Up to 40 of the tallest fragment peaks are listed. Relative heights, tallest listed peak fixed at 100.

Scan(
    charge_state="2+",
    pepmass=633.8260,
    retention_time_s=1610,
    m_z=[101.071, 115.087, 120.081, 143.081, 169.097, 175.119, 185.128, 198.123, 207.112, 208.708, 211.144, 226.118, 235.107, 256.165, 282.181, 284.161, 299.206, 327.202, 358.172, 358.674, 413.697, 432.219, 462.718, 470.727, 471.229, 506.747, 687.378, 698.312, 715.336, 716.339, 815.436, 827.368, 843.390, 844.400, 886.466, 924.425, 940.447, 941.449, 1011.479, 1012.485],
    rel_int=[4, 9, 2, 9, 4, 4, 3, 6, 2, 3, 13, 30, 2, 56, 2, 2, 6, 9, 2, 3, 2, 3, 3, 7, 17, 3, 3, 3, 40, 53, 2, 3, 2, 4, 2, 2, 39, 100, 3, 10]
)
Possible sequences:
1. AALAPQPGEQER	99%
Mods: none | Precursor error: +0.8 ppm | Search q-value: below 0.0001 | Residues the ladder does not order: P7-E9, Q10-E11
Identified fragments: 256.165 = b3; 715.336 = y6; 940.447 = y8; 115.087 = a2; 143.081 = b2; 327.202 = b4; 470.727 = y8^2; 299.206 = a4; 175.119 = y1; 101.071 = immonium Q; 432.219 = y3; 1011.479 = y9; 698.312 = y6-NH3; 282.181 = internal LAP; 843.390 = y7; 358.172 = y6^2

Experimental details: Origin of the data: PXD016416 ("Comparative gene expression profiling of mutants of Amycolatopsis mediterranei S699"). Organism(s): Amycolatopsis mediterranei S699. Protein cleavage by trypsin. Mass spectrometer: Q Exactive.